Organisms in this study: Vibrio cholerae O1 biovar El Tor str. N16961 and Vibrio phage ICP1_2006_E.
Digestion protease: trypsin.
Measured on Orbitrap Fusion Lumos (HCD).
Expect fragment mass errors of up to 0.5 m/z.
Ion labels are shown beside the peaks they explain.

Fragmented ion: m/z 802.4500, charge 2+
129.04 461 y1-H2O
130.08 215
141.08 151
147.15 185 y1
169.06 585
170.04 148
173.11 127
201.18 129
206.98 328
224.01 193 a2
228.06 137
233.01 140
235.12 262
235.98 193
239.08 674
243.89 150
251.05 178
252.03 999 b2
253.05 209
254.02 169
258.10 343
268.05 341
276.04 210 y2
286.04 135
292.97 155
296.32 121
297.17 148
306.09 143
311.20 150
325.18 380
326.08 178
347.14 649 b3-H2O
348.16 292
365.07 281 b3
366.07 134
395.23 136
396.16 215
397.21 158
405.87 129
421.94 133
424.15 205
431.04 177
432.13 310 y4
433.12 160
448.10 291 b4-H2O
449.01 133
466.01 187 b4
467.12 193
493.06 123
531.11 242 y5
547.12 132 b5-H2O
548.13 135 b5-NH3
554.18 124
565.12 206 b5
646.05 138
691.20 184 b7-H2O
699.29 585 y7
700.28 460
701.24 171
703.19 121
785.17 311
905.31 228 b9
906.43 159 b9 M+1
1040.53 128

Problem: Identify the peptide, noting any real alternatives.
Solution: HNLTVGSPVPAVGVEK
Match probability: 0.99

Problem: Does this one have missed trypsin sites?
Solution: The peptide contains none.

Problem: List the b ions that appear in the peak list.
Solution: b2, b3, b4, b5 and b9.